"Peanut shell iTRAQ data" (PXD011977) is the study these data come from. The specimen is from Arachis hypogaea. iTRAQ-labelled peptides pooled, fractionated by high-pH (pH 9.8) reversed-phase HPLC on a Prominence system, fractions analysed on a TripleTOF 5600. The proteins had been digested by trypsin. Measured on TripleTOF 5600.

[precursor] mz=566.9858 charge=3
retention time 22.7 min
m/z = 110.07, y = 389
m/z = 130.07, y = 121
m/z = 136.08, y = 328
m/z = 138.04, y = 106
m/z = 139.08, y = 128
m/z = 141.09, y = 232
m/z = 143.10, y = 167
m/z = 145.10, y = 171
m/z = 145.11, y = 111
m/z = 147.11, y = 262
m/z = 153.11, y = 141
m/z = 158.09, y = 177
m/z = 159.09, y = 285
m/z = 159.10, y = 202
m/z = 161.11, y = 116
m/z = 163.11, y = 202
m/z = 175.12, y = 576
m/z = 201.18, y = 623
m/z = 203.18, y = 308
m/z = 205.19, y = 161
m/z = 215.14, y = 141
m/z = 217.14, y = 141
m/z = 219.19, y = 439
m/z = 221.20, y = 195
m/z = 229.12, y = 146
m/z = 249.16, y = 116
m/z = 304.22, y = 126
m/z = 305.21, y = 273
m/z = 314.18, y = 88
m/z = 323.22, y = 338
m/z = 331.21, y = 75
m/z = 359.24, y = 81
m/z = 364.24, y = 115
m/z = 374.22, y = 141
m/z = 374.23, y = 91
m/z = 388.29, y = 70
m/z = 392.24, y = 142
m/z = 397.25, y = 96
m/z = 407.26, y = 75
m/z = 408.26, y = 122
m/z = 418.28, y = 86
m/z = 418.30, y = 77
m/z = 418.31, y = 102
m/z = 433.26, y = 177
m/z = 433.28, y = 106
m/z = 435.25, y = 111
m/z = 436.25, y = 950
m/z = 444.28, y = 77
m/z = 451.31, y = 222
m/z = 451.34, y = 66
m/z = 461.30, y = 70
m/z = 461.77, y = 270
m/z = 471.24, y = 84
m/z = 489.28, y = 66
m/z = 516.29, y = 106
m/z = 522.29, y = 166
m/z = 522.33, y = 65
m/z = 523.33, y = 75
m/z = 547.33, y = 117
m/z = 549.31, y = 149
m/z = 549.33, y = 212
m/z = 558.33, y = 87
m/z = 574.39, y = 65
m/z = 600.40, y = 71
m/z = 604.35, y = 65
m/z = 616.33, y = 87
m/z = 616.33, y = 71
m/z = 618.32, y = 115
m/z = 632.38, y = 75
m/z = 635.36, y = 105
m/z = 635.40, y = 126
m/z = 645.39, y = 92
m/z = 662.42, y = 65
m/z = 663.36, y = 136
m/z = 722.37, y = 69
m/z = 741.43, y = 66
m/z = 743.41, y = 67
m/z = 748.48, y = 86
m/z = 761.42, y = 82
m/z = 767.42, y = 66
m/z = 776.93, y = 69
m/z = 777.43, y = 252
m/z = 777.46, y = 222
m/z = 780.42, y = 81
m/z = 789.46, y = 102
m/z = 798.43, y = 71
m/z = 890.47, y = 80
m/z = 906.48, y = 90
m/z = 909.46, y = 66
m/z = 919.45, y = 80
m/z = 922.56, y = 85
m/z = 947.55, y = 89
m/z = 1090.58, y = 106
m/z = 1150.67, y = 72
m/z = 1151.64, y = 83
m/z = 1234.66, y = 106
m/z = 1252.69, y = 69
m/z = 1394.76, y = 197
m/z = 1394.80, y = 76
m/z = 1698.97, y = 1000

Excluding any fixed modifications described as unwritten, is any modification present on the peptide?
Yes; an iTRAQ 8-plex tag on the N-terminus and an iTRAQ 8-plex tag on K7.

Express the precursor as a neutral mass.
A neutral mass of 1697.936 Da follows from (m/z − 1.00728) × 3.

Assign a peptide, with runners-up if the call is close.
[iTRAQ8plex]-MILDEWK[iTRAQ8plex]R
Chance of being right: 0.95

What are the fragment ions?
y1	175.12
y3^2	397.25
y4	922.56
y4^2	461.77
y6	1150.67
y7^2	632.38
b1	436.25
b2	549.33
b3	662.42
b4	777.46
b5	906.48
y1-NH3	158.09
a1	408.26
internal-ILDE	471.24
imm(W)	159.09